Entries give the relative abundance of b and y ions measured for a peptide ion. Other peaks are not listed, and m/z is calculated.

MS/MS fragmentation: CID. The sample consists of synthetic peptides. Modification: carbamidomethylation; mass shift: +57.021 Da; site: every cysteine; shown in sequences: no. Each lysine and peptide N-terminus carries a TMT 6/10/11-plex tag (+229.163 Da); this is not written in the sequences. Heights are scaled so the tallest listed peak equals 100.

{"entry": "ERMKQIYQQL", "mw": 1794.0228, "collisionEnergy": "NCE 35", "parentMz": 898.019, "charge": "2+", "mz": [832.471, 768.442, 704.413, 718.916, 622.881, 566.339, 1407.818, 1244.755, 1535.877, 1280.723, 359.213, 1003.612, 1131.671, 1149.683, 515.314, 1436.824, 646.354, 792.425], "y": [100.0, 68.0, 24.0, 14.0, 13.0, 11.0, 7.0, 6.0, 6.0, 4.0, 3.0, 3.0, 3.0, 3.0, 2.0, 2.0, 1.0, 1.0], "annotation": ["b9^2", "b8^2", "b7^2", "y9^2", "b6^2", "b5^2", "b7", "b6", "b8", "y8", "b1", "b4", "b5", "y7", "b2", "y9", "b3", "y6"]}

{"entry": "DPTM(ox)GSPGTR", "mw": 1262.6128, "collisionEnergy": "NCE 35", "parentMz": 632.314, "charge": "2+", "mz": [345.197, 919.430, 430.241, 834.386], "y": [100.0, 57.1, 14.3, 14.3], "annotation": ["b1", "y9", "y4", "b6"]}

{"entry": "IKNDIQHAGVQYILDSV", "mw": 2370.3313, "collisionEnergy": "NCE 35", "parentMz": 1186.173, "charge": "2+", "mz": [1084.117, 970.062, 913.520, 929.582, 831.988, 1026.604, 767.959, 1307.784, 718.425, 1378.821, 689.914, 1534.911, 1042.666, 1170.725, 1127.633, 1442.764, 700.512, 814.555, 1201.621, 1435.842, 1015.049, 1662.969, 709.377, 837.435, 1064.562, 1671.834], "y": [100.0, 48.0, 34.0, 28.0, 26.0, 25.0, 18.0, 16.0, 13.0, 12.0, 11.0, 9.0, 8.0, 8.0, 6.0, 6.0, 3.0, 3.0, 3.0, 3.0, 2.0, 2.0, 1.0, 1.0, 1.0, 1.0], "annotation": ["b15^2", "b13^2", "b12^2", "b4", "b11^2", "b14^2", "b10^2", "b7", "b9^2", "b8", "b8^2", "b10", "b5", "b6", "b16^2", "y13", "b2", "b3", "y11", "b9", "y16^2", "b11", "y6", "y7", "y10", "y15"]}

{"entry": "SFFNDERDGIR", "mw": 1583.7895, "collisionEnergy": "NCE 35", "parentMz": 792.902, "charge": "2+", "mz": [840.409, 1240.580, 345.224, 745.395, 705.846, 969.452, 725.382, 1410.685, 620.793, 460.251, 1125.553, 611.339, 464.271, 616.353, 317.202, 563.280, 634.805, 860.422, 561.270, 649.304, 1297.601, 974.465, 1121.533, 1268.602], "y": [100.0, 71.0, 46.0, 42.0, 37.0, 19.0, 14.0, 14.0, 10.0, 9.0, 7.0, 6.0, 5.0, 5.0, 4.0, 3.0, 3.0, 3.0, 2.0, 2.0, 2.0, 1.0, 1.0, 1.0], "annotation": ["b5", "b8", "y3", "y6", "b10^2", "b6", "b4", "b10", "b8^2", "y4", "b7", "b3", "b2", "y5", "b1", "b7^2", "y10^2", "y7", "y9^2", "b9^2", "b9", "y8", "y9", "y10"]}

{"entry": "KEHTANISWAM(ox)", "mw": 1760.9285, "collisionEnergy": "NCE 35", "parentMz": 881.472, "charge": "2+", "mz": [798.949, 763.430, 626.874, 570.332, 670.390, 587.428, 716.471, 853.530, 808.366, 1252.741, 1025.614, 1046.472, 1139.657], "y": [100.0, 52.6, 42.1, 26.3, 21.1, 15.8, 15.8, 15.8, 10.5, 10.5, 5.3, 5.3, 5.3], "annotation": ["b10^2", "b9^2", "b7^2", "b6^2", "b8^2", "b1", "b2", "b3", "y7", "b7", "b5", "y9", "b6"]}

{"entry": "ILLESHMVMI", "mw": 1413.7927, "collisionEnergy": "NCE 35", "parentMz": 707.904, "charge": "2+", "mz": [576.836, 642.356, 527.302, 461.782, 698.465, 785.497, 922.556, 1053.596, 1152.665, 569.422, 630.310], "y": [100.0, 45.0, 37.0, 26.0, 12.0, 4.0, 4.0, 3.0, 2.0, 1.0, 1.0], "annotation": ["b8^2", "b9^2", "b7^2", "b6^2", "b4", "b5", "b6", "b7", "b8", "b3", "y5"]}

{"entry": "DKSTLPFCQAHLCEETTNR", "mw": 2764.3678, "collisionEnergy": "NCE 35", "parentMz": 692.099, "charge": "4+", "mz": [803.937, 502.313, 581.980, 909.373, 620.300, 1022.457, 759.825, 624.374, 881.885, 768.418, 445.771, 673.018, 716.032, 580.262, 704.389, 491.257, 749.342, 872.466, 679.810, 807.733, 1159.516, 864.426, 1003.619, 659.637, 615.780, 792.729, 345.197, 550.839, 588.259, 759.047, 789.487, 826.412, 938.427, 289.162, 625.954, 929.008, 1230.553, 351.731, 390.210, 833.359, 395.247, 511.732, 890.535, 988.951, 453.542, 455.190, 702.455, 1138.066, 1247.740], "y": [100.0, 83.0, 71.0, 63.0, 60.0, 39.0, 36.0, 26.0, 26.0, 24.0, 23.0, 23.0, 22.0, 20.0, 19.0, 17.0, 17.0, 14.0, 13.0, 13.0, 13.0, 12.0, 11.0, 10.0, 9.0, 8.0, 7.0, 6.0, 6.0, 5.0, 5.0, 5.0, 5.0, 4.0, 4.0, 4.0, 4.0, 3.0, 3.0, 3.0, 2.0, 2.0, 2.0, 2.0, 1.0, 1.0, 1.0, 1.0, 1.0], "annotation": ["b10^2", "b5^2", "b11^3", "y7", "y5", "y8", "y12^2", "b7^2", "y14^2", "b9^2", "b4^2", "b13^3", "b14^3", "y9^2", "b8^2", "y4", "y6", "b11^2", "y11^2", "y18^3", "y9", "b18^3", "b5", "y16^3", "y10^2", "b16^3", "b1", "b6^2", "y14^3", "b15^3", "b3", "b17^3", "y15^2", "y2", "y15^3", "b12^2", "y10", "b2^2", "y3", "y13^2", "b3^2", "y8^2", "b4", "y16^2", "y11^3", "y7^2", "b2", "b15^2", "b7"]}

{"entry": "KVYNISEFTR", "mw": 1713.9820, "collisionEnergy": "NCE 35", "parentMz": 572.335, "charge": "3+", "mz": [646.884, 482.305, 720.419, 538.847, 770.942, 425.284, 423.235, 582.363, 639.310, 294.218, 343.752, 866.437, 376.701, 552.278, 1029.500, 752.394, 175.119, 1128.568, 433.722, 587.428, 686.497, 849.560, 963.603], "y": [100.0, 55.2, 39.6, 32.8, 31.0, 25.9, 22.4, 22.4, 22.4, 13.8, 13.8, 12.1, 10.3, 10.3, 10.3, 8.6, 5.2, 5.2, 3.4, 3.4, 3.4, 3.4, 1.7], "annotation": ["b7^2", "b4^2", "b8^2", "b5^2", "b9^2", "b3^2", "y3", "b6^2", "y5", "b1^2", "b2^2", "y7", "y6^2", "y4", "y8", "y6", "y1", "y9", "y7^2", "b1", "b2", "b3", "b4"]}